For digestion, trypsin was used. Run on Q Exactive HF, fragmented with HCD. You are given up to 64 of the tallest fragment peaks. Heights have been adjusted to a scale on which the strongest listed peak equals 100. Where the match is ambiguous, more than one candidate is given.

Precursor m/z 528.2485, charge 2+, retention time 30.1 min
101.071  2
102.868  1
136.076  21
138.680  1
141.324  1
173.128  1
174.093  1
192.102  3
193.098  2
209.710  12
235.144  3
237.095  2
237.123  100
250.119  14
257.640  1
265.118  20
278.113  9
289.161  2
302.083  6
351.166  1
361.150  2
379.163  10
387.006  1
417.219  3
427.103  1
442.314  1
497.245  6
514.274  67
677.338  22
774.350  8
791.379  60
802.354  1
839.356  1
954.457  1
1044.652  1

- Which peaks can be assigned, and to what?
  289.16 y2 +NR, 417.22 y3 +Q, 514.27 y4 +P, 257.64 y4^2+, 677.34 y5 +Y, 791.38 y6 +N, 954.46 y7 +Y, 265.12 b2 +TY, 379.16 b3 +N, 497.25 y4-NH3, 774.35 y6-NH3, 361.15 b3-H2O, 237.12 a2, 351.17 a3, 250.12 internal YN-CO, 278.11 internal YN, 101.07 imm Q, 136.08 imm Y

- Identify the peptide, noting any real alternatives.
  TYNYPQNR
Match probability: 0.99

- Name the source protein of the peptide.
  Peptide chain release factor 1 (prfA, A0A3Q8CLU8, Liquorilactobacillus nagelii), residues 310 to 317; the same sequence is also encoded elsewhere (other genes: 1).

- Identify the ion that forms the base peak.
  What appears at m/z 237.123 is a2, namely the first 2 residues (TY), charge 1+, minus CO.